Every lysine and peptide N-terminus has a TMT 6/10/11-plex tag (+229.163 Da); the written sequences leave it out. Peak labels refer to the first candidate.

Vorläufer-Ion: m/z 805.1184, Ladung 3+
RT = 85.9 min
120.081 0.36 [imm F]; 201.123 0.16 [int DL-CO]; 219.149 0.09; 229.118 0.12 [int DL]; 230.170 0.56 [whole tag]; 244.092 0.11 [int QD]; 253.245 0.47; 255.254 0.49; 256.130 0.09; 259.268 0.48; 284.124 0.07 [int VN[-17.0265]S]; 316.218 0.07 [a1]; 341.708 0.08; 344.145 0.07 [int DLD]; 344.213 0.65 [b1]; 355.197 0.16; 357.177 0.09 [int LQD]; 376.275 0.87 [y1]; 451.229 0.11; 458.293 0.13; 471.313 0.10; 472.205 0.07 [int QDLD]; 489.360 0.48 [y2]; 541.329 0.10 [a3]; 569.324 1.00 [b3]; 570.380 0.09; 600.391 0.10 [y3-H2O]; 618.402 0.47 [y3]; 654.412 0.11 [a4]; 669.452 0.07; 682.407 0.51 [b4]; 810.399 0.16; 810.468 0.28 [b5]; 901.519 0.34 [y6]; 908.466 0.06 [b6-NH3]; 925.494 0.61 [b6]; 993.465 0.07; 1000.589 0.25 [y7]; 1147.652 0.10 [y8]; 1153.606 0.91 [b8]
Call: NPQLQDLDIFVN[-17.0265]SVEIK
Certainty: 0.70
Observed mass: 2412.333 Da

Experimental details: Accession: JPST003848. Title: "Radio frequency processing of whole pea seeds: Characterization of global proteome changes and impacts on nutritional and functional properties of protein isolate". Biological source: Lathyrus oleraceus subsp. oleraceus. Sample details: material: seed protein isolate. Enzymatic digestion was performed using trypsin. The mass spectrometer was Q Exactive.